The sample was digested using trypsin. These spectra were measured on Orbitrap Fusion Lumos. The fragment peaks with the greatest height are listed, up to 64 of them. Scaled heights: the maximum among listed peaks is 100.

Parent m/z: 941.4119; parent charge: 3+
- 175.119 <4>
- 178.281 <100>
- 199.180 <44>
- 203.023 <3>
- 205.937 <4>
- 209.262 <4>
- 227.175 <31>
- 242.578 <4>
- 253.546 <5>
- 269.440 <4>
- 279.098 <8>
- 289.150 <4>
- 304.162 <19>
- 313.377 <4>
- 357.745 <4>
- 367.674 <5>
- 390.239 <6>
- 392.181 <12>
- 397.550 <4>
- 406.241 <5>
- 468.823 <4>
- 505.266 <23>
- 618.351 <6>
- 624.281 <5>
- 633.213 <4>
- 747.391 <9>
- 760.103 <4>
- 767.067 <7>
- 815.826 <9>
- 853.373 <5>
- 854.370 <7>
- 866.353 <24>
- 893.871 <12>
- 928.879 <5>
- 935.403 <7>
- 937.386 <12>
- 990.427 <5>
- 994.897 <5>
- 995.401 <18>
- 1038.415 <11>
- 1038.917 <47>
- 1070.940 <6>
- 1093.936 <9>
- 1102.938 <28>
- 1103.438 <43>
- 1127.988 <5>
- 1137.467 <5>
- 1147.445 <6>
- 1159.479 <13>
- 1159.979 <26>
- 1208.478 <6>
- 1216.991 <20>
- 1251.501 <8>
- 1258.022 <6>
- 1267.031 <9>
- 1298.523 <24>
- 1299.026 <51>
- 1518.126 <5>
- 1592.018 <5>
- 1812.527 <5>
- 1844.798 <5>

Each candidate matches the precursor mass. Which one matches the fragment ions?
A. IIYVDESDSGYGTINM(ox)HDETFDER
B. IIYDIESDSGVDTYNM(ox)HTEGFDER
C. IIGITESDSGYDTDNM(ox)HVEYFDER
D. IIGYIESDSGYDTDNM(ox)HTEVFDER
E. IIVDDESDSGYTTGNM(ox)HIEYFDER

Candidate B.

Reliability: 99%
Peaks accounted for:
  175.12 y1
  199.18 a2
  227.18 b2
  279.10 int. YD
  304.16 y2
  390.24 b3
  392.18 int. IYD
  505.27 b4
  618.35 b5
  747.39 b6
  815.83 y13++
  853.37 y7
  893.87 y15++
  928.88 y16-NH3++
  935.40 precursor-H2O+++
  937.39 y16++
  990.43 y8
  994.90 y17++
  1038.42 y18++
  1070.94 y19-CH4SO++
  1093.94 y19-H2O++
  1102.94 y19++
  1103.44 y19++ isotope
  1137.47 y9
  1159.48 y20++
  1159.98 y20++ isotope
  1208.48 y21-NH3++
  1216.99 y21++
  1251.50 y10
  1298.52 y22++
  1299.03 y22++ isotope